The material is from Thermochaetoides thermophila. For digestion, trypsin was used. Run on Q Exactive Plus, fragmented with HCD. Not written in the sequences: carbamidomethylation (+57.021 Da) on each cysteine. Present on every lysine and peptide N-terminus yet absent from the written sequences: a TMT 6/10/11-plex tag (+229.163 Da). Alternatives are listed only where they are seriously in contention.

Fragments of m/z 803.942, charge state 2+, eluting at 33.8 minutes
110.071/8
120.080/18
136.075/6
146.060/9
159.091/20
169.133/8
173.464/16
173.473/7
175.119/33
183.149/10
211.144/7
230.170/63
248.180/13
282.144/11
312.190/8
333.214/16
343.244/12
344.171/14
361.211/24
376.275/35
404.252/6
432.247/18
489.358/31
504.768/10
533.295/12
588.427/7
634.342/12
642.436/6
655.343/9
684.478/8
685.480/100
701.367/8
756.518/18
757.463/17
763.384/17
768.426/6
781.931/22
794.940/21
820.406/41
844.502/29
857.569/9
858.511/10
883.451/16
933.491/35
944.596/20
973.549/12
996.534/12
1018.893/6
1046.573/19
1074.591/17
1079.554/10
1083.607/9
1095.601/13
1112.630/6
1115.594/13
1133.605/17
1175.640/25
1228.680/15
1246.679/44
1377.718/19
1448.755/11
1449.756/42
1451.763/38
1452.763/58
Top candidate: MATTEGILSLWR (prob. 99%)
PTMs: only the fixed ones; Monoisotopic mass: 1605.8752 Da; Share of listed intensity explained: 43%; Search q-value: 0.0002; From protein: Autophagy-related protein 9 (CTHT_0048320, G0SAZ3); Location: 1074-1085; Observed mass: 1605.869 Da
Peak labels:
* 159.09 = immonium W
* 175.12 = y1
* 230.17 = whole tag
* 333.21 = a1
* 344.17 = y2-NH3
* 361.21 = b1
* 404.25 = a2
* 432.25 = b2
* 533.30 = b3
* 634.34 = b4
* 763.38 = b5
* 794.94 = precursor-H2O 2+
* 820.41 = b6
* 844.50 = y7
* 933.49 = b7
* 973.55 = y8
* 1046.57 = b8
* 1074.59 = y9
* 1115.59 = b9-H2O
* 1133.61 = b9
* 1175.64 = y10
* 1228.68 = b10-H2O
* 1246.68 = b10